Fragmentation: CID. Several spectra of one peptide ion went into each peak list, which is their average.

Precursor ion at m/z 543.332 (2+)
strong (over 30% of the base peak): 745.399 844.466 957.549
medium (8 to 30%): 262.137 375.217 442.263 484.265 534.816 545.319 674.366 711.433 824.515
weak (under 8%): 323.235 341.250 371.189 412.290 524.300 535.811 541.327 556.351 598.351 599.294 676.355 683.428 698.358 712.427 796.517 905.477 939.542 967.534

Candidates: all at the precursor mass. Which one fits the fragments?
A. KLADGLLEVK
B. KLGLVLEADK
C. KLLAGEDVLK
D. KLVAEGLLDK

KLVAEGLLDK, option D.

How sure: near certain, 99%
Fragment annotation: 844.466 y_8, 745.399 y_7, 957.549 y_9, 545.319 y_5, 711.433 b_7, 262.137 y_2, 534.816 prec-NH3 2+, 674.366 y_6, 375.217 y_3, 824.515 b_8, 683.428 a_7, 712.427 b_7 M+1, 796.517 a_8, 341.250 b_3, 524.300 b_5-NH3, 939.542 b_9, 598.351 b_6, 371.189 int AEGL, 323.235 b_3-H2O, 412.290 b_4, 541.327 b_5